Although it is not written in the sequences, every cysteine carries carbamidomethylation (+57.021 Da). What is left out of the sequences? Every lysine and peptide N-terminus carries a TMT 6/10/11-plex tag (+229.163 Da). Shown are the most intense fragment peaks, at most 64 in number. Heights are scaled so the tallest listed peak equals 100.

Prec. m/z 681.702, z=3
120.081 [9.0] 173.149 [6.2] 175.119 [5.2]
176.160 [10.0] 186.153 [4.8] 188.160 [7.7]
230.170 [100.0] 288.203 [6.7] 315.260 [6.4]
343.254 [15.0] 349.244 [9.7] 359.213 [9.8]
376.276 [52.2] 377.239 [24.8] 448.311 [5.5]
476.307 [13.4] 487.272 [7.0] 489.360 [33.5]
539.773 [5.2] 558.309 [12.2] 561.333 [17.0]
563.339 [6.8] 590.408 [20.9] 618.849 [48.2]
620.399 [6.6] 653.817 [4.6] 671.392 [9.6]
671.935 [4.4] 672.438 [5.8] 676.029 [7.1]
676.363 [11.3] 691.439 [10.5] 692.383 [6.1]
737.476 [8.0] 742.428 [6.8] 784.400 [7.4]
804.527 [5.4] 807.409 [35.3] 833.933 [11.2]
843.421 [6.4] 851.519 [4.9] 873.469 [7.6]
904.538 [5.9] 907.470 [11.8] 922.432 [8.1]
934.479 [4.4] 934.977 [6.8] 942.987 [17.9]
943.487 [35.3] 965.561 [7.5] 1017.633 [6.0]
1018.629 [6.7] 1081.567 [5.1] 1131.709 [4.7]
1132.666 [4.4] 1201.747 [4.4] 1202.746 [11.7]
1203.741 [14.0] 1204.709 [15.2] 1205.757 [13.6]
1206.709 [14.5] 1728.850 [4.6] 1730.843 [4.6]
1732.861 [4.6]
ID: FVSEDDRNNFTLK (confident)
Calculated monoisotopic mass: 2042.0838 Da | Matched intensity: 57% | Measured neutral mass: 2042.084 Da
Assigned peaks:
ion	m/z
tag ion	230.170
y1	376.276
y8^2+	618.849
b5	807.409
y2	489.360
b1	377.239
y3	590.408
y7^2+	561.333
b2	476.307
y9^2+	676.363
y12^2+	833.933
a1	349.244
imm(F)	120.081
b6	922.432
y4	737.476
y6	965.561
y11^2+	784.400
p-NH3^3+	676.029
b3	563.339
b4	692.383
a2	448.311
b7^2+	539.773
y5	851.519
b9^2+	653.817

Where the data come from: Taxon: Rattus norvegicus. Recorded for this sample: strain: INS-1E; material: cell lysate; medium: Krebs-Ringer bicarbonate HEPES buffer; multiplexed conditions: high glucose 16.7 mM and low glucose 2.5 mM at 5, 30 and 60 min. The enzyme used for digestion was trypsin. The experiment used LTQ Orbitrap Elite as its mass spectrometer.